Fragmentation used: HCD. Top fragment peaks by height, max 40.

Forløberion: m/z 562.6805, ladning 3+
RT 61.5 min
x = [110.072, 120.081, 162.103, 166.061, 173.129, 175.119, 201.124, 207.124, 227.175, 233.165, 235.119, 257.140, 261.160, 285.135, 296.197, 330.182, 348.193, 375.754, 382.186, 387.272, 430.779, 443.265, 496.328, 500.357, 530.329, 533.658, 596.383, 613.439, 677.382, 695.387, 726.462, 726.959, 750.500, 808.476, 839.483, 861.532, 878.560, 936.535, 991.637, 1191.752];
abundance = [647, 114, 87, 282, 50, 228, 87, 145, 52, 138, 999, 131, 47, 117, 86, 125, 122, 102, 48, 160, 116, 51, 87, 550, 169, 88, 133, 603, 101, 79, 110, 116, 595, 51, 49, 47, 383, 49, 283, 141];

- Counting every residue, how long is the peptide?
  It has 14 residues.

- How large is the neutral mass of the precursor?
  From (m/z − 1.00728) × 3 we get 1685.020 Da.

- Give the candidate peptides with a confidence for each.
  PHFLSILQHLLLVR
Conf.: 99%

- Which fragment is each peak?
  y1 +R at 175.119, y3 +LV at 387.272, y4 +L at 500.357, y5 +L at 613.439, y6 +H at 750.500, y6++ at 375.754, y7 +Q at 878.560, y8 +L at 991.637, y8++ at 496.328, y10 +SI at 1191.752, y10++ at 596.383, y12++ +FL at 726.462, y13+++ +H at 530.329, b2 +PH at 235.119, b3 +F at 382.186, b6 +LSI at 695.387, b6++ at 348.193, b7 +L at 808.476, b8 +Q at 936.535, y7-NH3 at 861.532, b6-H2O at 677.382, a2 at 207.124, internal LS-CO at 173.129, internal LS at 201.124, internal IL at 227.175, internal FL-CO at 233.165, internal HF-CO at 257.140, internal FL at 261.160, internal HF at 285.135, H immonium at 110.072, F immonium at 120.081, y12++ isotope at 726.959